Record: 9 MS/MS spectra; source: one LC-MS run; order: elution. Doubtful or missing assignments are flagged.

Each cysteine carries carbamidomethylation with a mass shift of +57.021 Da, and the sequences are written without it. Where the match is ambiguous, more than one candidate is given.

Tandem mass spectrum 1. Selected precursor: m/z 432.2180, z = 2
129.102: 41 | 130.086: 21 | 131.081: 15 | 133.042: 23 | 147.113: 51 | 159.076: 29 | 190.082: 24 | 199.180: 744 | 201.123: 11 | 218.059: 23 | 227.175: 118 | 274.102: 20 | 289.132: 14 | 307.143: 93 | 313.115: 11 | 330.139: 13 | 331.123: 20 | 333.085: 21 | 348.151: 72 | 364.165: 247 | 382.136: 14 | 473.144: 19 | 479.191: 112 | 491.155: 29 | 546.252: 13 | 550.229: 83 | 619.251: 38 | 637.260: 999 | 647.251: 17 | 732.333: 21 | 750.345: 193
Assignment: LIAEM[Oxidation]DR
Estimated confidence: 75%
Runners-up: -
Assignments: 199.180 = a2 | 227.175 = b2 | 619.251 = y5-18 | 637.260 = y5 | 732.333 = y6-18 | 750.345 = y6

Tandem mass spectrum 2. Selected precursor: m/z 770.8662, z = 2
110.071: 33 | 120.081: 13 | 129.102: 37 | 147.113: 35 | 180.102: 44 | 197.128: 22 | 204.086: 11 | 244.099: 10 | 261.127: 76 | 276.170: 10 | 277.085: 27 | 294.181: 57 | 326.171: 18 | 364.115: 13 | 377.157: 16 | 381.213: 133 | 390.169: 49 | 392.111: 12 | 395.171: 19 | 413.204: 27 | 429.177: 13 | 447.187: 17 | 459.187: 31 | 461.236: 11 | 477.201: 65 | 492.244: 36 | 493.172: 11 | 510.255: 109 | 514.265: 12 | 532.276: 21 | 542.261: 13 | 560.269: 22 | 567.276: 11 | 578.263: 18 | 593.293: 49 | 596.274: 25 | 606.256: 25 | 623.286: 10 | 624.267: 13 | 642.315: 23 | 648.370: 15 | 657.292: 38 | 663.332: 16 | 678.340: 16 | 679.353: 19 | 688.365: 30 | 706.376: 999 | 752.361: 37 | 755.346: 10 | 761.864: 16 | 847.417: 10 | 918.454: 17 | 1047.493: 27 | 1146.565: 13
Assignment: EQHVEAGSELGEQK
Estimated confidence: 90%
Runners-up: -
Elemental formula: C63H101N19O26 | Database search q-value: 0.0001
Assignments: 110.071 = immonium H | 129.102 = y1-18 | 147.113 = y1 | 377.157 = b3-18 | 395.171 = b3 | 461.236 = y4 | 606.256 = b5-17 | 642.315 = y12^2+ | 761.864 = precursor-18^2+ | 847.417 = y8 | 918.454 = y9 | 1047.493 = y10 | 1146.565 = y11

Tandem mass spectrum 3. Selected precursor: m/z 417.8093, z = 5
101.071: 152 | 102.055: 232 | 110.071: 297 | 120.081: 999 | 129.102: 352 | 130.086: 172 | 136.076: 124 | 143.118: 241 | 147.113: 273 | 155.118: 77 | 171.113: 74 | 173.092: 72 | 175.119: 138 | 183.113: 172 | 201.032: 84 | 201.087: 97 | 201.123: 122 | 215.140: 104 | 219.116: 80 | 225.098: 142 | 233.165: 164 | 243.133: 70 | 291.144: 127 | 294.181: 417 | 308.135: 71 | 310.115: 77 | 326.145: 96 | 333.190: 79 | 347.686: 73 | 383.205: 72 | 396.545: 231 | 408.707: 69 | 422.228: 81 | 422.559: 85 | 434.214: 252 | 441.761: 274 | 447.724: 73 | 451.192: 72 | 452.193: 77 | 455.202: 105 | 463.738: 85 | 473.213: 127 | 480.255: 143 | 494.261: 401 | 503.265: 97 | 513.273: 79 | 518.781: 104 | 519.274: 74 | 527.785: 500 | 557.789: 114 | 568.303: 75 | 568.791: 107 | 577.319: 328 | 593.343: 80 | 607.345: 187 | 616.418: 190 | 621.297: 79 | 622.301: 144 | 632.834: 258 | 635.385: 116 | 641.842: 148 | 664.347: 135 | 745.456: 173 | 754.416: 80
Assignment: GCSHTFIEVGDHESLLRK
Estimated confidence: 90%
Runners-up: -
Elemental formula: C89H141N27O29S | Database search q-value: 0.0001
Assignments: 102.055 = immonium E | 110.071 = immonium H | 120.081 = immonium F | 129.102 = y1-18 | 130.086 = y1-17 | 147.113 = y1 | 308.135 = int. SHT-18 | 310.115 = int. GDH | 326.145 = int. SHT | 441.761 = y7^2+ | 473.213 = int. SHTF | 518.781 = y9-18^2+ | 519.274 = y9-17^2+ | 527.785 = y9^2+ | 577.319 = y10^2+ | 616.418 = y5 | 632.834 = y11-18^2+ | 641.842 = y11^2+ | 745.456 = y6

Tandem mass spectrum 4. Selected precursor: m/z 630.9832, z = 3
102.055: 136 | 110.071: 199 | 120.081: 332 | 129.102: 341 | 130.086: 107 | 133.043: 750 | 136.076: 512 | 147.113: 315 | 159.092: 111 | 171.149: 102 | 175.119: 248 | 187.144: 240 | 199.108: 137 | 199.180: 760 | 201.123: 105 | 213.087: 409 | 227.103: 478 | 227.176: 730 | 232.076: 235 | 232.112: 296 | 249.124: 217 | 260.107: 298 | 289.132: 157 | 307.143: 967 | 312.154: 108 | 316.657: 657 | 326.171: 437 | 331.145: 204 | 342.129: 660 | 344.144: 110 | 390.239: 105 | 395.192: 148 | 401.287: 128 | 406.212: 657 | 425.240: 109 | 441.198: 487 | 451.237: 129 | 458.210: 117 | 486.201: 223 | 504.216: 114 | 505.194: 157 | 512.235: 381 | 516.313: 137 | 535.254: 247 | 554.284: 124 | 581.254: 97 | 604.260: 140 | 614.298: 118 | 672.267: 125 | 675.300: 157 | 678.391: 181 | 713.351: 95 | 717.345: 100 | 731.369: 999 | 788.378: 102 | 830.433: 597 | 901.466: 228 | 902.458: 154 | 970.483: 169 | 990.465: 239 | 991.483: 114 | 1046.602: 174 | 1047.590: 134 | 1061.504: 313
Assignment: ILYPDEVACVVPEVCK
Estimated confidence: 99%
Runners-up: -
Elemental formula: C84H135N19O26S2 | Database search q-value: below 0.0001
Assignments: 102.055 = immonium E | 129.102 = y1-18 | 130.086 = y1-17 | 133.043 = immonium C(cam) | 136.076 = immonium Y | 147.113 = y1 | 199.108 = int. PE-28 | 199.180 = a2 | 213.087 = int. PD | 227.103 = int. PE | 227.176 = b2 | 232.076 = int. AC | 232.112 = int. CV-28 | 260.107 = int. CV | 289.132 = y2-18 | 307.143 = y2 | 316.657 = y5^2+ | 326.171 = int. VPE | 331.145 = int. VAC | 342.129 = int. PDE | 344.144 = int. DEV | 390.239 = b3 | 406.212 = y3 | 425.240 = int. VVPE | 441.198 = int. PDEV | 486.201 = int. PEVC | 505.194 = int. YPDE | 512.235 = int. PDEVA | 535.254 = y4 | 614.298 = y5-18 | 672.267 = int. PDEVAC | 713.351 = b6-18 | 830.433 = b7 | 901.466 = b8 | 1061.504 = b9

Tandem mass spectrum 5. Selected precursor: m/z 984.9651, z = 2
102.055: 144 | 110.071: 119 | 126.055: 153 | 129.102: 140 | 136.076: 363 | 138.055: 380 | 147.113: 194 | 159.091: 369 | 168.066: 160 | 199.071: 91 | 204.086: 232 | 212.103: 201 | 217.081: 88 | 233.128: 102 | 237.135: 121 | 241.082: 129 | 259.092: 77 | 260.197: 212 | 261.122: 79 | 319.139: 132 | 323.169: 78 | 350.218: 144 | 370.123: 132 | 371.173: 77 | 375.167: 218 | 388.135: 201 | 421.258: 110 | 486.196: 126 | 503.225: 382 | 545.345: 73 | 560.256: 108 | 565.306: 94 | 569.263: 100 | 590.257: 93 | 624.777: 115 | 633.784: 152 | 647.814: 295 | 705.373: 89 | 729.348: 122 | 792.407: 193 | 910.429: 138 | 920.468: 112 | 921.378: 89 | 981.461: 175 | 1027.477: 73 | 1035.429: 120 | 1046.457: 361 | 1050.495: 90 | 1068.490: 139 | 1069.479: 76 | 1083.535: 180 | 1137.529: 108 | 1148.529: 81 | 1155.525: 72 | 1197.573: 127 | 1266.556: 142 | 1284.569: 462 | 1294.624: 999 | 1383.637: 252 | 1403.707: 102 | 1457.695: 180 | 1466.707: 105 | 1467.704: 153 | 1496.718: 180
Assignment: VHLAPPQTWTGYDPSWN
Estimated confidence: 90%
Runners-up: -
Elemental formula: C92H125N23O26 | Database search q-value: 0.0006
Assignments: 110.071 = immonium H | 136.076 = immonium Y | 159.091 = immonium W | 237.135 = b2 | 319.139 = y2 | 323.169 = int. PPQ | 350.218 = b3 | 371.173 = int. PSW | 421.258 = b4 | 486.196 = y4-17 | 503.225 = y4 | 910.429 = b16-17^2+ | 921.378 = y8-18 | 1466.707 = b13 | 1467.704 = b13 isotope
Probable co-eluting peptide: GSAVIHTDEASSEVLYPNYQSCWVLK/3 at m/z 985.14, with 147.113 = y1 | 260.197 = y2 | 545.345 = y4 | 565.306 = b6 | 705.373 = y5 | 792.407 = y6 | 920.468 = y7 | 981.461 = b10 | 1068.490 = b11 | 1083.535 = y8 | 1155.525 = b12 | 1197.573 = y9 | 1284.569 = b13 | 1294.624 = y10 | 1383.637 = b14 | 1457.695 = y11 | 1496.718 = b15

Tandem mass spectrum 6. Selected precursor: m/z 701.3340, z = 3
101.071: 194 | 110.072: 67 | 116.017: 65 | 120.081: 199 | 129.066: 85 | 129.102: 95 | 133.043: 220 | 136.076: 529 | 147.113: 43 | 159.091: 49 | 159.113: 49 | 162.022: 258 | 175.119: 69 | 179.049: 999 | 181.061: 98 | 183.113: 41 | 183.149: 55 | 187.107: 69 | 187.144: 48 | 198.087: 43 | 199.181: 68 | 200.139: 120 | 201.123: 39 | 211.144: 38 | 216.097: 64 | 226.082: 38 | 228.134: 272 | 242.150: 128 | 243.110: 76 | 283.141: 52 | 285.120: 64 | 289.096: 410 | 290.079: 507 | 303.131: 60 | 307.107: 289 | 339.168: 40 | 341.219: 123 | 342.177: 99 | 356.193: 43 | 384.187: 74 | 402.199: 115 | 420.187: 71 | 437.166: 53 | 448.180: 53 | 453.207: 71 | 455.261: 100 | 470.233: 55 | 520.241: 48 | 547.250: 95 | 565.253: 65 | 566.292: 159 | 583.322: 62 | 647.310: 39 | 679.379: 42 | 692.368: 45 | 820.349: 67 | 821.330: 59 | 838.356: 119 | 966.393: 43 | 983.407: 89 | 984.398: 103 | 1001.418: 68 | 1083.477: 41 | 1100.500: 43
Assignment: VSNTYGTDYVQNLNLLQC
Estimated confidence: 99%
Runners-up: -
Elemental formula: C90H140N24O32S | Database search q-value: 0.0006
Assignments: 101.071 = immonium Q | 133.043 = immonium C(cam) | 136.076 = immonium Y | 159.113 = a2 | 179.049 = y1 | 187.107 = b2 | 198.087 = int. NT-18 | 200.139 = int. VQ-28 | 216.097 = int. NT | 228.134 = int. VQ | 242.150 = int. LQ | 243.110 = int. QN | 283.141 = b3-18 | 285.120 = int. SNT-18 | 289.096 = y2-18 | 290.079 = y2-17 | 303.131 = int. SNT | 307.107 = y2 | 341.219 = int. LNL | 342.177 = int. VQN | 356.193 = int. QNL | 384.187 = b4-18 | 402.199 = b4 | 420.187 = y3 | 437.166 = int. YGTD | 455.261 = int. VQNL | 470.233 = int. QNLN | 547.250 = b5-18 | 565.253 = b5 | 647.310 = y5 | 820.349 = b8-18 | 821.330 = b8-17 | 838.356 = b8 | 983.407 = b9-18 | 984.398 = b9-17 | 1001.418 = b9 | 1083.477 = b10-17 | 1100.500 = b10

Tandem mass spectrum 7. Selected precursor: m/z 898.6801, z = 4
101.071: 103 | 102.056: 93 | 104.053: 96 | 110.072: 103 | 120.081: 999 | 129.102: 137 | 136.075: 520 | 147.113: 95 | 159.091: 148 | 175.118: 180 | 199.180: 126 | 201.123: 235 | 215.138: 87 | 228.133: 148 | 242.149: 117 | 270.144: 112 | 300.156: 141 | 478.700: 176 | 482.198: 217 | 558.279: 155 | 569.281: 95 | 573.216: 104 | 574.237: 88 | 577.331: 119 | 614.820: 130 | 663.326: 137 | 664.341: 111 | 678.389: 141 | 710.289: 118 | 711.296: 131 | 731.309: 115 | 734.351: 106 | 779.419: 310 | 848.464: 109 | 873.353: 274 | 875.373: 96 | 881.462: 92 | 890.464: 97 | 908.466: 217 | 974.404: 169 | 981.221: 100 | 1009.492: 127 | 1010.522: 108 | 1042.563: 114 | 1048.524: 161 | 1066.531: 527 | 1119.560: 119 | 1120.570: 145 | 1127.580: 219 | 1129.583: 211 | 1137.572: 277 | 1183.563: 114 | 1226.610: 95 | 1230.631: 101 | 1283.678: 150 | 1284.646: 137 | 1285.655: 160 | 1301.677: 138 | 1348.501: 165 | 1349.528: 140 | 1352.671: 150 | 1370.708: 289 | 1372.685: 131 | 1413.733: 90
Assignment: HSQEPMYTMENISVTLADLFFAGTETTSTTLR
Estimated confidence: 90%
Runners-up: -
Elemental formula: C156H243N39O54S2 | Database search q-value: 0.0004
Assignments: 101.071 = immonium Q | 102.056 = immonium E | 104.053 = immonium M | 110.072 = immonium H | 120.081 = immonium F | 136.075 = immonium Y | 175.118 = y1 | 201.123 = int. IS | 215.138 = int. TL | 228.133 = int. NI | 300.156 = int. LAD | 478.700 = b8-18^2+ | 482.198 = b4 | 569.281 = y11^2+ | 577.331 = y5 | 678.389 = y6 | 710.289 = b6 | 731.309 = b12^2+ | 779.419 = y7 | 873.353 = b7 | 890.464 = y8-18 | 908.466 = y8 | 974.404 = b8 | 1048.524 = y10-18 | 1066.531 = y10 | 1119.560 = y11-18 | 1120.570 = y11-18 isotope | 1137.572 = y11 | 1284.646 = y12 | 1285.655 = y12 isotope

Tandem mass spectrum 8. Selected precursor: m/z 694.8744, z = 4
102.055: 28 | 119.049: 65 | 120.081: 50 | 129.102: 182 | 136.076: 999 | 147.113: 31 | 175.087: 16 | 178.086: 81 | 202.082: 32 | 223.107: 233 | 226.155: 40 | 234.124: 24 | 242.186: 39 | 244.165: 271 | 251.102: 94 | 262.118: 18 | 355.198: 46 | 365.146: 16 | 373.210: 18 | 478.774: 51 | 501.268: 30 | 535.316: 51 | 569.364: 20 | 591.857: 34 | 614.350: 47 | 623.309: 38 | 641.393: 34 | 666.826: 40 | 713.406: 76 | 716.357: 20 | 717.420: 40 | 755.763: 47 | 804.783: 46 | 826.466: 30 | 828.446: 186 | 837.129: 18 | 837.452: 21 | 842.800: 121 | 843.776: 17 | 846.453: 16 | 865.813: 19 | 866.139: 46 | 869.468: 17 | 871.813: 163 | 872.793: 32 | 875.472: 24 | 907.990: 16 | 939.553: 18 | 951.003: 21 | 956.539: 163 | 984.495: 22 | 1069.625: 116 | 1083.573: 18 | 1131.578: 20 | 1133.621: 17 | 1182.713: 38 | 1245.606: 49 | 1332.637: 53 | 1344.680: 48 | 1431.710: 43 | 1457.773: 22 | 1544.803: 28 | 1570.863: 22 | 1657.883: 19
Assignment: YSNFDILRDELEVILKDVLQEPK
Estimated confidence: 99%
Runners-up: -
Elemental formula: C126H202N30O40 | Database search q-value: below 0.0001
Assignments: 102.055 = immonium E | 120.081 = immonium F | 129.102 = y1-18 | 136.076 = immonium Y | 147.113 = y1 | 202.082 = int. SN | 223.107 = a2 | 226.155 = y2-18 | 234.124 = int. NF-28 | 242.186 = int. LK | 244.165 = y2 | 251.102 = b2 | 262.118 = int. NF | 355.198 = y3-18 | 365.146 = b3 | 373.210 = y3 | 478.774 = y8^2+ | 501.268 = y4 | 535.316 = y9^2+ | 591.857 = y10^2+ | 614.350 = y5 | 641.393 = y11^2+ | 717.420 = y18^3+ | 755.763 = y19^3+ | 804.783 = y20^3+ | 828.446 = y7 | 842.800 = y21^3+ | 871.813 = y22^3+ | 956.539 = y8 | 1069.625 = y9 | 1182.713 = y10

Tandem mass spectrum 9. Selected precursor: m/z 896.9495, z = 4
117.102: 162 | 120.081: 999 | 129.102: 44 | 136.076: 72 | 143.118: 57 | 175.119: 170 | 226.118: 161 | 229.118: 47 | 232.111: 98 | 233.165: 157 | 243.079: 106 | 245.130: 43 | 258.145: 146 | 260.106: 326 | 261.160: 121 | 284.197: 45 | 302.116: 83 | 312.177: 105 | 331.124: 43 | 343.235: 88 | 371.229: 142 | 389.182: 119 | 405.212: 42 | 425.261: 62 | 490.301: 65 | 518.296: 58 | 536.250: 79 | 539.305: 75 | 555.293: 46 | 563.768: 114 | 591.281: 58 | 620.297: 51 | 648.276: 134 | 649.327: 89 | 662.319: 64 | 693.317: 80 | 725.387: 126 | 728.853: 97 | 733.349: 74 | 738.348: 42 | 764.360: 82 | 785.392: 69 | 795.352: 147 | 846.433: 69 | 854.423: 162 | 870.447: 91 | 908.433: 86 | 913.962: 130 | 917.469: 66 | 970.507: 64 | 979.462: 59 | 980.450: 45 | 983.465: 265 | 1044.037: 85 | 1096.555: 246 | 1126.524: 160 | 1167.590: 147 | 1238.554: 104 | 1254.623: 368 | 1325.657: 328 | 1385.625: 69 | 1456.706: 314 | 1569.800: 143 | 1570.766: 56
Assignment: VCPQYFLDTNFLFLSGLIMASAIEEWNLHR
Estimated confidence: 99%
Runners-up: -
Elemental formula: C166H246N40O45S2 | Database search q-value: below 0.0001
Assignments: 120.081 = immonium F | 136.076 = immonium Y | 175.119 = y1 | 226.118 = int. PQ | 229.118 = int. LD | 232.111 = a2 | 233.165 = int. FL-28 | 245.130 = int. IM | 258.145 = int. LSG | 260.106 = b2 | 261.160 = int. FL | 284.197 = int. GLI | 312.177 = y2 | 331.124 = int. DTN | 371.229 = int. LSGL | 389.182 = int. PQY | 405.212 = int. FLSG | 425.261 = y3 | 536.250 = int. PQYF | 539.305 = y4 | 648.276 = b5 | 725.387 = y5 | 728.853 = y12^2+ | 764.360 = int. PQYFLD | 785.392 = y13^2+ | 795.352 = b6 | 854.423 = y6 | 870.447 = y15^2+ | 908.433 = b7 | 913.962 = y16^2+ | 970.507 = y17^2+ | 983.465 = y7 | 1044.037 = y18^2+ | 1096.555 = y8 | 1167.590 = y9 | 1238.554 = b10 | 1254.623 = y10 | 1325.657 = y11 | 1385.625 = b11 | 1456.706 = y12 | 1569.800 = y13

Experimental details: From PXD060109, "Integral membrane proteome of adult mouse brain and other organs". The biological source of the sample is Mus musculus. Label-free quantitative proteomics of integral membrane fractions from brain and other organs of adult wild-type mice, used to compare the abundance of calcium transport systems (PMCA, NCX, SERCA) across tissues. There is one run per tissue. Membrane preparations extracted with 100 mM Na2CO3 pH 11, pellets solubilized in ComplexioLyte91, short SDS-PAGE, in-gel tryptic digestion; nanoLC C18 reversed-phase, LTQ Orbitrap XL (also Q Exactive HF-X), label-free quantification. Conditions of this sample: genotype: wild type; material: kidney; extract: integral membrane fraction (carbonate-extracted); time: adult. The peptides come from proteins digested with trypsin.